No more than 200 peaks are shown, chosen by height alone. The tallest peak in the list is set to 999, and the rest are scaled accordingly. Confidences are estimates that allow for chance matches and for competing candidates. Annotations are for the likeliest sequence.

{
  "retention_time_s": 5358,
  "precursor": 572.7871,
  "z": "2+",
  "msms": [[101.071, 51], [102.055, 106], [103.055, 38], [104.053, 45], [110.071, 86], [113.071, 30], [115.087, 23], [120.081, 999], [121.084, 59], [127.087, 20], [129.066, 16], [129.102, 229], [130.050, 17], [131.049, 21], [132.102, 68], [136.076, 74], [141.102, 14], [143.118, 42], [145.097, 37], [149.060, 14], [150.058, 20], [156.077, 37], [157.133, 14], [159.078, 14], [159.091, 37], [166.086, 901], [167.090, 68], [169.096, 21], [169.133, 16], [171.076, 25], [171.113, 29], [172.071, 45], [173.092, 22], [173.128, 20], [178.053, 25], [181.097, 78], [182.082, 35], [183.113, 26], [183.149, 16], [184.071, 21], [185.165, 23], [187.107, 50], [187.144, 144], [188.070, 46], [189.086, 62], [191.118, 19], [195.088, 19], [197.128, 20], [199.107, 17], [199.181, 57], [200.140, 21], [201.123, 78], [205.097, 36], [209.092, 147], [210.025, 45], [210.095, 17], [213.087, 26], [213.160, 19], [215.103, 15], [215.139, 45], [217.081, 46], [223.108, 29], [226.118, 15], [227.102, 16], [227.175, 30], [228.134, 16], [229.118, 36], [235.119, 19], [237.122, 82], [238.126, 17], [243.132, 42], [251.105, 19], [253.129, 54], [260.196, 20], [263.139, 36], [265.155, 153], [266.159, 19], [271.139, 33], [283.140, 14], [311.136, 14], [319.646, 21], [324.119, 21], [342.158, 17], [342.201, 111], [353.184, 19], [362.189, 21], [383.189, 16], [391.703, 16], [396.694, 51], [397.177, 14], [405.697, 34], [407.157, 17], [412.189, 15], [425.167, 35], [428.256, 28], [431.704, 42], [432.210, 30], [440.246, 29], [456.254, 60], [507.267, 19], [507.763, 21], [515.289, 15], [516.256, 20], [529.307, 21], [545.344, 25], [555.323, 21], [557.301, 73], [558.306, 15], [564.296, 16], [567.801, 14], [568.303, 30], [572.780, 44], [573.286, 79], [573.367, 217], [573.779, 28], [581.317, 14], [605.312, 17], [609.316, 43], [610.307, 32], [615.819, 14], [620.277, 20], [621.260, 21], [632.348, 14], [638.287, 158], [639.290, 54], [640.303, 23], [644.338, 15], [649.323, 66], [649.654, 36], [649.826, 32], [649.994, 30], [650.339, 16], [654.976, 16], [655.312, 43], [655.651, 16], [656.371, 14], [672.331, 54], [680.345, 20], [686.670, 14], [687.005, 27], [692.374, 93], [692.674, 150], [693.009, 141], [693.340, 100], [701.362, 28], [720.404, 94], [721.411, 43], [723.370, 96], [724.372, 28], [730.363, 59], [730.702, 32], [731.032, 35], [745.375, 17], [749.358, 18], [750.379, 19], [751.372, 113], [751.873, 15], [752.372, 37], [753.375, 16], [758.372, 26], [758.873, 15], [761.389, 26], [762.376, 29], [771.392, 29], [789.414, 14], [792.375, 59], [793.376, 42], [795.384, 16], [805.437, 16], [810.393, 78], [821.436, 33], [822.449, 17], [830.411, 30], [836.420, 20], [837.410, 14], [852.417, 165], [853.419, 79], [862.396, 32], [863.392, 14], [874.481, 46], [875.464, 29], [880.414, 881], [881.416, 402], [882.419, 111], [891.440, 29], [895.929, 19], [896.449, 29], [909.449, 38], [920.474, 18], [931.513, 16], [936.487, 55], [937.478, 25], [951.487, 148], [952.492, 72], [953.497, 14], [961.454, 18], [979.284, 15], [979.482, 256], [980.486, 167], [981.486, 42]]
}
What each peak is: 101.071: Q immonium, 102.055: E immonium, 120.081: F immonium, 121.084: F immonium isotope, 159.078: int. TG, 166.086: y1, 167.090: y1 isotope, 181.097: a2, 189.086: int. DT-CO, 201.123: int. EV-CO, 209.092: b2, 210.095: b2 isotope, 213.087: int. PD, 215.139: int. IE-CO, 217.081: int. DT, 229.118: int. EV, 243.132: int. IE, 265.155: y2, 266.159: y2 isotope, 311.136: b6-NH3^2+, 319.646: b6^2+, 324.119: b3, 342.201: int. IEV, 407.157: b4-H2O, 425.167: b4, 431.704: b8-H2O^2+, 432.210: b8-H2O^2+ isotope, 456.254: int. GRIE, 572.780: precursor^2+, 620.277: b6-H2O, 621.260: b6-NH3, 638.287: b6, 639.290: b6 isotope, 720.404: y6, 721.411: y6 isotope, 751.372: b7, 752.372: b7 isotope, 753.375: b7 2nd isotope, 852.417: a8, 853.419: a8 isotope, 862.396: b8-H2O, 863.392: b8-H2O isotope, 880.414: b8, 881.416: b8 isotope, 882.419: b8 2nd isotope, 951.487: a9, 952.492: a9 isotope, 953.497: a9 2nd isotope, 979.482: b9, 980.486: b9 isotope, 981.486: b9 2nd isotope
Proposed peptide: (pyro)-QPDTGRIEVF
Est. probability: 99%
Modifications: cyclisation to pyroglutamate on the N-terminus; Calculated mass: 1143.5560 Da; Mass error: +3.2 ppm; Intensity explained: 55%; Bond coverage: 7 of 9; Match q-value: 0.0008; Protein match: Pyruvate carboxylase, mitochondrial (PC, P11498)

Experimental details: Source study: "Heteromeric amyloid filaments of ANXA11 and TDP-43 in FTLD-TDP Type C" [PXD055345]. Material from Homo sapiens was analysed. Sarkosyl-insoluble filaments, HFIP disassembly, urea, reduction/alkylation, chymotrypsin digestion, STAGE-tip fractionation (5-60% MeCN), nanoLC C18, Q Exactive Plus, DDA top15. Digestion protease: chymotrypsin. How were the spectra acquired? On Q Exactive Plus, using HCD.